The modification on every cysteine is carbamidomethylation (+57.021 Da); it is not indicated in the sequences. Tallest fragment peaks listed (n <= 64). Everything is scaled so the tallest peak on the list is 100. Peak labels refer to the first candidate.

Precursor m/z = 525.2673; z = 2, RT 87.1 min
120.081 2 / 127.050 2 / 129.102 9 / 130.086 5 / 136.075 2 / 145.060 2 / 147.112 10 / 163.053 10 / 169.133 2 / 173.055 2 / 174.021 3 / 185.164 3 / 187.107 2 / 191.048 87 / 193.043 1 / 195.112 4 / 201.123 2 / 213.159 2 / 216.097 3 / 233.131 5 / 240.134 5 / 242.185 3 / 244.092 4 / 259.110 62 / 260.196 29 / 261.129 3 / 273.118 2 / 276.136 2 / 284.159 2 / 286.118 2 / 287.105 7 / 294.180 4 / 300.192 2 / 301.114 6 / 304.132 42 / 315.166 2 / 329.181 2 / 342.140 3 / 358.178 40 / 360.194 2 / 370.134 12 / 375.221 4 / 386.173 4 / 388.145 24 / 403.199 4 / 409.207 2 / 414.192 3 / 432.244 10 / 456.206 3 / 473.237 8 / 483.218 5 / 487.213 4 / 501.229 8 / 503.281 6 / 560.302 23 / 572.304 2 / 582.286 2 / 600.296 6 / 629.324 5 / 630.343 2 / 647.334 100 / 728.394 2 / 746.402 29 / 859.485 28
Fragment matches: int. SG-H2O 127.050, y1-H2O 129.102, y1-NH3 130.086, int. SG 145.060, y1 147.112, a1 163.053, int. GD 173.055, int. LV-CO 185.164, int. VS 187.107, b1 191.048, int. LV 213.159, int. SGA 216.097, b2-CH4SO 240.134, y2-H2O 242.185, int. AGD 244.092, y2 260.196, int. SGAG 273.118, a2 276.136, b2-H2O 286.118, int. LVS 300.192, int. GAGD 301.114, b2 304.132, y7-H2O²⁺ 315.166, y3 375.221, b3 403.199, y4 432.244, y5 503.281, y6 560.302, y7-H2O 629.324, y7 647.334, y8-H2O 728.394, y8 746.402, y9 859.485
Ranking:
- (+43.01)-M(+15.99)LVSGAGDIK | confident, 99%
Modifications: carbamylation on the N-terminus and oxidation on M1; Formula: C43H76N12O16S; Calculated monoisotopic mass: 1048.5223 Da; Intensity explained: 66%; Measured neutral mass: 1048.520 Da

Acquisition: The sample analysed here came from Homo sapiens. Experimental condition: run type: fraction series; strain: HEK293; material: cells; dose: 250 µg peptide; fraction: 01. Proteolysis: trypsin. Fragmentation: HCD.